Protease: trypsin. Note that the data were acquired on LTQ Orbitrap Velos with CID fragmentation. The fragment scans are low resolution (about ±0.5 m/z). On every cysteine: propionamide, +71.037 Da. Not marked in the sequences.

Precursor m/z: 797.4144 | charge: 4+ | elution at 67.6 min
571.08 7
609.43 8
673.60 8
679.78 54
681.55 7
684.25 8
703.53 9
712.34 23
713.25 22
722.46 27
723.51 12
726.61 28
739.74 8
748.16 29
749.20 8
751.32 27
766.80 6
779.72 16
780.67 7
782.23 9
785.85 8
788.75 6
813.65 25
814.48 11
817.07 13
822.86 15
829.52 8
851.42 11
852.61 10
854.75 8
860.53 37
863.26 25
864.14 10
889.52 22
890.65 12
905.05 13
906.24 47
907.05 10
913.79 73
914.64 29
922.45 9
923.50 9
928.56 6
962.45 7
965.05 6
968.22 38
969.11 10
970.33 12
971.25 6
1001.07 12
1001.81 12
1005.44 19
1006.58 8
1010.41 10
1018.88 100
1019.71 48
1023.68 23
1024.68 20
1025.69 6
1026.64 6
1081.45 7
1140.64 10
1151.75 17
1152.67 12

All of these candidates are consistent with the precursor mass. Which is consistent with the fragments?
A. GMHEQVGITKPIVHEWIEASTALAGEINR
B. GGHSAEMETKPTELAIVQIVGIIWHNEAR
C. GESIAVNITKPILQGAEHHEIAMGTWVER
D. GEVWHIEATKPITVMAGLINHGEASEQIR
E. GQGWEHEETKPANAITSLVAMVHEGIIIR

Answer: D
The counts of b and y ions that match are 8 for A, 2 for B, 4 for C, 31 for D and 6 for E.

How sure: 99%
Ions assigned: y6 (703.53) | y8 (889.52) | y9 (1026.64) | y10 (1140.64) | y10 2+ (571.08) | y14 2+ (748.16) | y15 2+ (813.65) | y16 2+ (863.26) | y17 2+ (913.79) | y18 2+ (970.33) | y19 2+ (1018.88) | y19 3+ (679.78) | y24 3+ (860.53) | y25 3+ (906.24) | b5 (609.43) | b6 (722.46) | b7 (851.42) | b8 (922.45) | b9 (1023.68) | b10 (1151.75) | b12 2+ (681.55) | b20 2+ (1081.45) | b6 isotope (723.51) | y8 isotope (890.65) | b10 isotope (1152.67)